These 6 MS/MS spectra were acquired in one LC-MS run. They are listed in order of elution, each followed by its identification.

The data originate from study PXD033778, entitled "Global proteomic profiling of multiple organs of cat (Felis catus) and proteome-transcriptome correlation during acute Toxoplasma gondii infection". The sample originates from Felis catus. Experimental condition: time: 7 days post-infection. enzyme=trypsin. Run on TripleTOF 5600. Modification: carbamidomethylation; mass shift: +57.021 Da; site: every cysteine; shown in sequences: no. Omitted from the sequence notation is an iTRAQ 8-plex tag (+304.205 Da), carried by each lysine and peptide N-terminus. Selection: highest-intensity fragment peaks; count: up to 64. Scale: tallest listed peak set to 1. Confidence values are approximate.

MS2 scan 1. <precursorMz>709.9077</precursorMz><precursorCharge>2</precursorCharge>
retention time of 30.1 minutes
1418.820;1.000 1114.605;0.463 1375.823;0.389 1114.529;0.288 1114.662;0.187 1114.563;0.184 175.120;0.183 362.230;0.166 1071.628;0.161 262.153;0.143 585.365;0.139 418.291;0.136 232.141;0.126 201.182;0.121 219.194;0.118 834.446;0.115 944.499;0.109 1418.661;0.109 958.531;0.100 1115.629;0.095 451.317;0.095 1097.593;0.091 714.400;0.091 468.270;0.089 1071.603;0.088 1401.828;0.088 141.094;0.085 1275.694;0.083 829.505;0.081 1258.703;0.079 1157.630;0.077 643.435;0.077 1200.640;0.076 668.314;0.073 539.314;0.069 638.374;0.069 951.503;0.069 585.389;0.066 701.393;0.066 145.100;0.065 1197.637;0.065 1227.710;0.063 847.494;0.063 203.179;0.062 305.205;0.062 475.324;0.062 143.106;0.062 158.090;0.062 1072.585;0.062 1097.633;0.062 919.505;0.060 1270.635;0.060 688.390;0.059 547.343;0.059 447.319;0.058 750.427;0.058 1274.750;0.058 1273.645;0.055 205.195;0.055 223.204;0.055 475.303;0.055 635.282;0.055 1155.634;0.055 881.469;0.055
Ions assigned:
mz,ion
175.120,y1+
585.365,y5+
714.400,y6+
944.499,y8+
362.230,b1+
475.324,b2+
834.446,b5+
158.090,y1-NH3+
447.319,a2+
701.393,prec-NH3++
Interpretation: GITEEPLSLR [0.90]
PTMs: only the fixed ones | Error: -5.3 ppm | Order taken from the database: T3-E4, P6-L9

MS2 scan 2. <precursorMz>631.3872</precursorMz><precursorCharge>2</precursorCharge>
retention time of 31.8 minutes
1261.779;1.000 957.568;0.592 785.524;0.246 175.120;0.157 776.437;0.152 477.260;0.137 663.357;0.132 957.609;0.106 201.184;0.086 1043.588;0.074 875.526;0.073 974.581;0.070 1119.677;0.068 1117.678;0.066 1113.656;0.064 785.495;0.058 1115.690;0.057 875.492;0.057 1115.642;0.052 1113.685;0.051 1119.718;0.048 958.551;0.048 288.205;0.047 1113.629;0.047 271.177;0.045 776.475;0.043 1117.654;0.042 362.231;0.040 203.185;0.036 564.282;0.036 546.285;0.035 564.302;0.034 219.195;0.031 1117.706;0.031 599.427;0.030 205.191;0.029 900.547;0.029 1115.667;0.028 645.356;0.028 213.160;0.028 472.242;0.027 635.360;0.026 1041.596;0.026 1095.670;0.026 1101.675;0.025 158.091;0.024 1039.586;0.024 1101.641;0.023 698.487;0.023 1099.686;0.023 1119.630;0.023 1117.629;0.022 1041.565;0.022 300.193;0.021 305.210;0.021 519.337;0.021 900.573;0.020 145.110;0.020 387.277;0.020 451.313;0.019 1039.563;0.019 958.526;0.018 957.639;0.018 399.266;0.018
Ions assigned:
mz,ion
175.120,y1+
288.205,y2+
387.277,y3+
599.427,y5+
698.487,y6+
785.524,y7+
900.547,y8+
362.231,b1+
477.260,b2+
564.302,b3+
663.357,b4+
776.437,b5+
875.526,b6+
974.581,b7+
158.091,y1-NH3+
271.177,y2-NH3+
546.285,b3-H2O+
645.356,b4-H2O+
1261.779,prec+
300.193,int. SVI
305.210,tag ion
Interpretation: GDSVIVVLR [0.99]
PTMs: only the fixed ones | Error: -8.7 ppm | Order taken from the database: none

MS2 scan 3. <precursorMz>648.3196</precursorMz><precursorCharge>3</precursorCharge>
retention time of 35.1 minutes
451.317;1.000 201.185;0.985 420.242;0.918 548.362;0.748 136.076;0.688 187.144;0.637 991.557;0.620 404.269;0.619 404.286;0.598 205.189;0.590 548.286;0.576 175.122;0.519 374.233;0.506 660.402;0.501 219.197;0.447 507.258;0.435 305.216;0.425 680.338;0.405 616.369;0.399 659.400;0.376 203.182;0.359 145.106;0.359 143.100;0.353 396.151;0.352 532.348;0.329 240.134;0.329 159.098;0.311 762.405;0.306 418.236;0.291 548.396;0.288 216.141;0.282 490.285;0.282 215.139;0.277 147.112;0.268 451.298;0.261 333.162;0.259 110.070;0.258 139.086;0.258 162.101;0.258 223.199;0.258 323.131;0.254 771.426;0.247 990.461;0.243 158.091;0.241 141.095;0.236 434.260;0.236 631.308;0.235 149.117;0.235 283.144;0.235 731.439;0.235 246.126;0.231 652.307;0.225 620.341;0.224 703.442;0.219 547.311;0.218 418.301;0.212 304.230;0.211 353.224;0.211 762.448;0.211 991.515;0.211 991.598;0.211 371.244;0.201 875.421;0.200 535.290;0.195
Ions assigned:
mz,ion
175.122,y1+
418.236,y4+
680.338,y6+
404.286,b1+
532.348,b3+
660.402,b5+
731.439,b6+
158.091,y1-NH3+
703.442,a6+
305.216,tag ion
Interpretation: VAGAGAVGFGGDFDGVSR [0.90]
PTMs: only the fixed ones | Error: -24.8 ppm | Order taken from the database: A2-G3, A4-G5, V7-D12, F13-D14, G15-S17

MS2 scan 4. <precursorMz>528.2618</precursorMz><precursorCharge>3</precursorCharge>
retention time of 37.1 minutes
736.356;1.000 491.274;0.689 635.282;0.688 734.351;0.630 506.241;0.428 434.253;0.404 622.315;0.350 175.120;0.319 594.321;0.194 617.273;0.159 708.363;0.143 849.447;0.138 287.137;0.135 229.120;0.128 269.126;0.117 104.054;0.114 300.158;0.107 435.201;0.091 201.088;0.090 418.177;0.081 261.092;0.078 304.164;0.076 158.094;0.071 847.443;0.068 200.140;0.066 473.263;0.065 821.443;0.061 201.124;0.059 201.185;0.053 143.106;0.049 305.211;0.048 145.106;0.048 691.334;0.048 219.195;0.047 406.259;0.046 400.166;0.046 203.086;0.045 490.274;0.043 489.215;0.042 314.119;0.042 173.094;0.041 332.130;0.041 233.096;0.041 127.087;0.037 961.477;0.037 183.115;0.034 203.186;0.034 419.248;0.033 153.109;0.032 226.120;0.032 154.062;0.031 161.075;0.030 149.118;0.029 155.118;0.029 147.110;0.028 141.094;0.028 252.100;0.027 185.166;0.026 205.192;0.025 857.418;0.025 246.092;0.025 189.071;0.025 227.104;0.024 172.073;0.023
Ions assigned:
mz,ion
175.120,y1+
304.164,y2+
435.201,y3+
506.241,y4+
635.282,y5+
734.351,y6+
847.443,y7+
961.477,y8+
434.253,b1+
491.274,b2+
622.315,b3+
736.356,b4+
849.447,b5+
158.094,y1-NH3+
287.137,y2-NH3+
418.177,y3-NH3+
489.215,y4-NH3+
617.273,y5-H2O+
473.263,b2-H2O+
406.259,a1+
594.321,a3+
708.363,a4+
161.075,int. GM-CO
173.094,int. EA-CO
189.071,int. GM
201.088,int. EA
201.124,int. VE-CO
203.086,int. AM
229.120,int. VE
233.096,int. ME-CO
246.092,int. MN
261.092,int. ME
300.158,int. VEA
314.119,int. EAM-H2O
332.130,int. EAM
104.054,immonium M
305.211,tag ion
Interpretation: EGMNIVEAMER [0.99]
PTMs: only the fixed ones | Error: -10.2 ppm | Order taken from the database: none

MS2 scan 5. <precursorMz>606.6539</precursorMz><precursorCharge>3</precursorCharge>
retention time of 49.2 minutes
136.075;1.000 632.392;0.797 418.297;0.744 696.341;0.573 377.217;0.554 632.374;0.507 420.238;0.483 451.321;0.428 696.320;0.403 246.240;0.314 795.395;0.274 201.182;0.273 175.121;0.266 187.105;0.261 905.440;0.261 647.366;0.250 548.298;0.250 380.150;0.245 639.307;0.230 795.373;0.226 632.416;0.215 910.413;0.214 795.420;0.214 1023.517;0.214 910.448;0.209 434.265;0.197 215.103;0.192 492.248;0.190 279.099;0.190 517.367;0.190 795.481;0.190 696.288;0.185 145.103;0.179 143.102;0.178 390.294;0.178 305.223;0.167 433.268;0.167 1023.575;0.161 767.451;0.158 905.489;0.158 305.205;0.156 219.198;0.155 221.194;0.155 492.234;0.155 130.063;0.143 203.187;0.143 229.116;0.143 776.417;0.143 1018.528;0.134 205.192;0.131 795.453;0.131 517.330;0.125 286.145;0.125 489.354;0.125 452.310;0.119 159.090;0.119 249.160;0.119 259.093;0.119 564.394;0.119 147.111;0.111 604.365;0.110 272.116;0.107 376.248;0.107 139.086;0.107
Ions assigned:
mz,ion
175.121,y1+
377.217,y3+
492.248,y4+
639.307,y5+
696.341,y6+
795.395,y7+
910.413,y8+
1023.517,y9+
418.297,b1+
517.367,b2+
632.392,b3+
795.453,b4+
1023.575,b6+
136.075,immonium Y
Interpretation: LVDYLDVGFDTTR [0.99]
PTMs: only the fixed ones | Error: -6.3 ppm | Order taken from the database: none

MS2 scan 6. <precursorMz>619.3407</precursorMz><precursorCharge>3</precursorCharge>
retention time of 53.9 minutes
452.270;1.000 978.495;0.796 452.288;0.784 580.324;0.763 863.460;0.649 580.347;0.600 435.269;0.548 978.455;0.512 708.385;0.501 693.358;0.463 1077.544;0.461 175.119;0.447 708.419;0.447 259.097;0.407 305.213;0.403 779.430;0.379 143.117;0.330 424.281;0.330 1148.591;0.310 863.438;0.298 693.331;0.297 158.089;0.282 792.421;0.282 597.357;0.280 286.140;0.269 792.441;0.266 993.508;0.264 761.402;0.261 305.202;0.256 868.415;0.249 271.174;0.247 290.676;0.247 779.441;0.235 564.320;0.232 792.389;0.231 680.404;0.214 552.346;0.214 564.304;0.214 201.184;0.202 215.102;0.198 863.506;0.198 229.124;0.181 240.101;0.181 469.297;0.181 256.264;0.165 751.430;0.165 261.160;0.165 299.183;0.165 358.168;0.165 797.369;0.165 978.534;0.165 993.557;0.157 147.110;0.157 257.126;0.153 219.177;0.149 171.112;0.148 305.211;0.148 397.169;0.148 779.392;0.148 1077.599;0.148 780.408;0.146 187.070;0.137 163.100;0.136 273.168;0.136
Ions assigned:
mz,ion
175.119,y1+
435.269,y3+
564.320,y4+
693.358,y5+
792.421,y6+
863.460,y7+
978.495,y8+
1077.544,y9+
1148.591,y10+
452.288,b1+
580.347,b2+
708.385,b3+
779.430,b4+
158.089,y1-NH3+
271.174,y2-NH3+
424.281,a1+
552.346,a2+
680.404,a3+
143.117,int. AV-CO
171.112,int. AV
187.070,int. DA
215.102,int. VD
257.126,int. QQ
261.160,int. FL
286.140,int. AVD
305.213,tag ion
Interpretation: FQQAVDAVEEFLR [0.90]
PTMs: only the fixed ones | Error: +11.8 ppm | Order taken from the database: F11-L12